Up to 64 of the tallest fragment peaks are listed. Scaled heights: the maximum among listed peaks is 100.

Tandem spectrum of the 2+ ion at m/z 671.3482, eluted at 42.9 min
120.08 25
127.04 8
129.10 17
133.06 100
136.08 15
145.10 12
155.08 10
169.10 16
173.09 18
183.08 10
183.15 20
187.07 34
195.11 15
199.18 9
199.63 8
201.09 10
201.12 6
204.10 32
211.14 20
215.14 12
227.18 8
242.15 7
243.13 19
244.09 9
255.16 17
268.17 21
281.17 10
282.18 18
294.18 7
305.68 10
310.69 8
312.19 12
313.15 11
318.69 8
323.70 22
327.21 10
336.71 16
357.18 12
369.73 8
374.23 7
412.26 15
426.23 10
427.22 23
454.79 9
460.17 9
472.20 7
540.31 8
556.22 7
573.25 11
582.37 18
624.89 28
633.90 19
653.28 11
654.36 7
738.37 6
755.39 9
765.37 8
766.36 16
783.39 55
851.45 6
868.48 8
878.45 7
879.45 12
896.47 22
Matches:
#1 LPITDNELIEAN (prob. 98%)
Mods: none
Elemental formula: C58H96N14O22
Theoretical neutral mass: 1340.6824 Da
Precursor mass error: -0.4 ppm
Intensity explained: 43%
Neutral mass: 1340.682 Da
Peptide ends: one end was not made by the enzyme
Stretches of unproven order: L1-P2, I3-D5, N6-E7, I9-E10
Fragment ions: 133.06 y1+; 183.15 a2+; 187.07 y2-NH3+; 204.10 y2+; 211.14 b2+; 294.18 PIT-H2O internal; 312.19 PIT internal; 357.18 NEL internal; 427.22 PITD internal; 460.17 TDNE internal; 472.20 DNEL internal; 540.31 b5+; 755.39 a7+; 765.37 b7-H2O+; 766.36 b7-NH3+; 783.39 b7+; 868.48 a8+; 879.45 b8-NH3+; 896.47 b8+

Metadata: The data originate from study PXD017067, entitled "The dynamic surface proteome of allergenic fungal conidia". The sample: organism: Alternaria alternata; material: resting conidia. Proteolytic enzyme: trypsin. Recorded on Q Exactive.